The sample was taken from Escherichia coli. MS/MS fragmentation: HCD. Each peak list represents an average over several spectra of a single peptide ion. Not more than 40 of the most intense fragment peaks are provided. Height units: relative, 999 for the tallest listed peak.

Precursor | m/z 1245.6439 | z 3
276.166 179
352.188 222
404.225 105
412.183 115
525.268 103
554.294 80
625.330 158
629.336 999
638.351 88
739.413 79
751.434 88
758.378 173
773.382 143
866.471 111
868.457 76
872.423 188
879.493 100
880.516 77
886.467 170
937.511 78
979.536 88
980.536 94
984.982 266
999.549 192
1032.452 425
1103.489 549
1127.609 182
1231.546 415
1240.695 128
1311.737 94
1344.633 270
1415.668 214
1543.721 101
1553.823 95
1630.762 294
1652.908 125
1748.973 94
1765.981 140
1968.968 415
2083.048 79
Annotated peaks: y2 (276.166); y3 (404.225); y5 (629.336); y6 (758.378); y7 (872.423); y8 (1032.452); y9 (1103.489); y10 (1231.546); y11 (1344.633); y12 (1415.668); y13 (1543.721); y14 (1630.762); y17 (1968.968); y17(2+) (984.982); b7 (773.382); b8 (886.467); b9 (999.549); b10 (1127.609); b11 (1240.695); b12 (1311.737); b8-H2O (868.457); internal-PQGE (412.183); internal-PQGEI (525.268); internal-PQISQ (554.294); internal-PQISQA (625.330); internal-PQGEIL (638.351)
Likeliest peptide: FTPQGEILLQLAN[Deamidated]QVLPQISQALQAC[Carbamidomethyl]NEPQQTR
Posterior probability: 0.99
Elemental formula: C162H264N46O53S
Monoisotopic mass: 3733.9098 Da
Bond coverage: 19 of 32
Protein match: HTH-type transcriptional regulator MetR (metR, P0A9F9)
Protein's organism: Escherichia coli
Order taken from the database: F1-I7, N13-L16, P17-I19, P29-Q30, T32-R33